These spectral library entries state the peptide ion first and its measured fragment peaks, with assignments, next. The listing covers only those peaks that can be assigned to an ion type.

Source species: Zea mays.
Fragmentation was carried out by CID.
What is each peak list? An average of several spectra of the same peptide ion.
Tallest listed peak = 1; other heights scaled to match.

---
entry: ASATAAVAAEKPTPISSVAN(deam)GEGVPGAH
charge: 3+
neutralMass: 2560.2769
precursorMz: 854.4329
peakList:
- [327.20, 0.15, "int(KPT)"]
- [381.18, 0.70, "y4"]
- [382.18, 0.29, "y4 isotope"]
- [455.22, 0.35, "y10++"]
- [473.22, 0.43, "b6"]
- [537.27, 0.22, "y6"]
- [554.28, 0.21, "b7-H2O"]
- [572.30, 0.77, "b7"]
- [625.33, 0.13, "b8-H2O"]
- [643.33, 0.47, "b8"]
- [666.31, 0.29, "y7"]
- [681.87, 0.13, "b15-NH3++"]
- [690.37, 0.25, "b15++"]
- [714.37, 0.10, "b9"]
- [723.34, 0.14, "y8"]
- [725.38, 0.16, "b16-NH3++"]
- [825.41, 0.12, "b10-H2O"]
- [838.36, 1.00, "y9"]
- [839.35, 0.44, "y9 isotope"]
- [859.93, 0.12, "y18++"]
- [909.39, 0.80, "y10"]
- [959.97, 0.32, "y20++"]
- [971.51, 0.22, "b11"]
- [995.49, 0.26, "y21++"]
- [1045.01, 0.33, "y22++"]
- [1077.50, 0.18, "y12-H2O"]
- [1095.50, 0.11, "y12"]
- [1116.07, 0.37, "y24++"]
- [1169.60, 0.12, "b13"]
- [1170.60, 0.15, "b13 isotope"]
- [1182.51, 0.13, "y13"]
- [1379.72, 0.11, "b15"]
How sure: near certain, 99%

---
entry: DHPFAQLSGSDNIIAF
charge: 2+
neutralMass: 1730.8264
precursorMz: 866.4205
peakList:
- [237.12, 0.05, "y2"]
- [253.09, 0.03, "b2"]
- [350.20, 0.09, "y3"]
- [374.12, 0.03, "int(GSDN)"]
- [497.21, 0.03, "b4"]
- [568.24, 0.08, "b5"]
- [578.25, 0.07, "b11++"]
- [626.26, 0.05, "b12-H2O++"]
- [626.77, 0.08, "b12-NH3++"]
- [635.27, 0.44, "b12++"]
- [682.81, 0.10, "b13-H2O++"]
- [683.30, 0.17, "b13-NH3++"]
- [691.81, 1.00, "b13++"]
- [696.30, 0.11, "b6"]
- [739.35, 0.04, "b14-H2O++"]
- [739.84, 0.08, "b14-NH3++"]
- [748.36, 0.21, "b14++"]
- [774.88, 0.02, "b15-H2O++"]
- [775.36, 0.06, "b15-NH3++"]
- [781.39, 0.03, "a7"]
- [783.87, 0.11, "b15++"]
- [809.38, 0.22, "b7"]
- [857.39, 0.02, "prec-H2O++"]
- [878.41, 0.04, "b8-H2O"]
- [896.41, 0.12, "b8"]
- [923.44, 0.03, "y9"]
- [935.44, 0.02, "b9-H2O"]
- [953.44, 0.04, "b9"]
- [1040.48, 0.03, "b10"]
- [1041.47, 0.03, "b10 isotope"]
- [1155.50, 0.05, "b11"]
- [1269.54, 0.16, "b12"]
- [1382.62, 0.16, "b13"]
- [1495.72, 0.03, "b14"]
How sure: near certain, 99%

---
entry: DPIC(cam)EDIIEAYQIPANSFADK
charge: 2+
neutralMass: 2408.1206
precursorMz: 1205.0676
peakList:
- [480.24, 0.20, "y4"]
- [615.24, 0.11, "b5"]
- [681.31, 0.07, "y6"]
- [815.34, 0.05, "a7"]
- [825.32, 0.12, "b7-H2O"]
- [843.35, 0.24, "b7"]
- [849.40, 1.00, "y8"]
- [956.43, 0.29, "b8"]
- [962.48, 0.16, "y9"]
- [1085.47, 0.09, "b9"]
- [1090.54, 0.11, "y10"]
- [1156.50, 0.08, "b10"]
- [1253.58, 0.09, "y11"]
- [1319.58, 0.07, "b11"]
- [1324.63, 0.09, "y12"]
- [1447.62, 0.06, "b12"]
- [1448.62, 0.06, "b12 isotope"]
- [1560.71, 0.07, "b13"]
How sure: near certain, 99%

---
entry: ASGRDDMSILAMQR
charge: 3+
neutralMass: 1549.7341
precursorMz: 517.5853
peakList:
- [253.13, 0.06, "y4++"]
- [286.15, 0.14, "y2-NH3"]
- [303.17, 0.11, "y2"]
- [329.15, 0.21, "int(GRD)"]
- [367.15, 0.06, "b7++"]
- [387.16, 0.07, "int(RDD)"]
- [417.19, 0.12, "y3-NH3"]
- [434.21, 0.23, "y3"]
- [467.21, 0.12, "b9++"]
- [505.25, 1.00, "y4"]
- [602.25, 0.28, "b6"]
- [618.33, 0.83, "y5"]
- [731.41, 0.08, "y6"]
- [733.29, 0.08, "b7"]
- [740.35, 0.09, "y13++"]
- [792.33, 0.13, "a8"]
- [802.31, 0.13, "b8-H2O"]
- [820.32, 0.47, "b8"]
- [905.41, 0.11, "a9"]
- [933.41, 0.17, "b9"]
How sure: near certain, 99%